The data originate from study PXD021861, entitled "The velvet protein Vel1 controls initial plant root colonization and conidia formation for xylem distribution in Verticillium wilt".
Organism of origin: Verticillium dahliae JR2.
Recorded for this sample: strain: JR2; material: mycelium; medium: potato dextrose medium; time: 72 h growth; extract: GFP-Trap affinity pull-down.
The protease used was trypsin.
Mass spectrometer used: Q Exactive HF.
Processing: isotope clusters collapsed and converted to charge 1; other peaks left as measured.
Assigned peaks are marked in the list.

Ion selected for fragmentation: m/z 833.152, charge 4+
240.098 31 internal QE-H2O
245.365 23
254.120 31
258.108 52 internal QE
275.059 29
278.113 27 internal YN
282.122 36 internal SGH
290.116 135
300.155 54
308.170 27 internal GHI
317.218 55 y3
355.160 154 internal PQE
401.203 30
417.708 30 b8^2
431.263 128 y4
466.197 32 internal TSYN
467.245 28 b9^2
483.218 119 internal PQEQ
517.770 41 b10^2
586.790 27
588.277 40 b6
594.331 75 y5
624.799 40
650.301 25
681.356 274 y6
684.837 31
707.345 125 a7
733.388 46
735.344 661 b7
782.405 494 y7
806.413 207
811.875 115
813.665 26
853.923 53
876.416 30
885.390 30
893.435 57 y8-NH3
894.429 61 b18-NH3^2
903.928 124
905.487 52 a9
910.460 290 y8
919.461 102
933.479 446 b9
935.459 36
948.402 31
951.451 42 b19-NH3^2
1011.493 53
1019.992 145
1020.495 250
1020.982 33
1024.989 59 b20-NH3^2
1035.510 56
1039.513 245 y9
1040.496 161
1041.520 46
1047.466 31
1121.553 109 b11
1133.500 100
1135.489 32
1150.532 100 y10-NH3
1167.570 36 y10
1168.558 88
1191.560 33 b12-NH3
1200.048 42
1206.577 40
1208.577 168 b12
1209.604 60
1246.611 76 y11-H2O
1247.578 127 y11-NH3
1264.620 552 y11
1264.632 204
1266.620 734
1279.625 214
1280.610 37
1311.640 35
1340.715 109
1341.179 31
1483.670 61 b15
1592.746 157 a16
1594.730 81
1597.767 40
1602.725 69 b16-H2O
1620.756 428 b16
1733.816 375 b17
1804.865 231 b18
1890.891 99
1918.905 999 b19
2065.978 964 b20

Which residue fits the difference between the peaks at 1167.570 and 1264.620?
Measured gap 97.050 versus residue mass 97.053: a match to proline (P).

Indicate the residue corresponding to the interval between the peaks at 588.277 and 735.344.
A residue mass of 147.068, that of phenylalanine (F), matches the observed gap of 147.067.

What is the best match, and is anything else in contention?
ERGTGSFVVTSSMSGHIANFPQEQTSYNVAK
Conf.: almost certain, 99%

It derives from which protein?
L-xylulose reductase (BJF96_g3324, A0A2J8C9H0), residues 147 to 177.

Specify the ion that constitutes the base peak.
m/z 1918.905 is due to b19, that is, the first 19 residues (ERGTGSFVVTSSMSGHIAN), charge 1+.

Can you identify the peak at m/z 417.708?
For m/z 417.708, the assignment is b8^2: the first 8 residues (ERGTGSFV), charge 2+.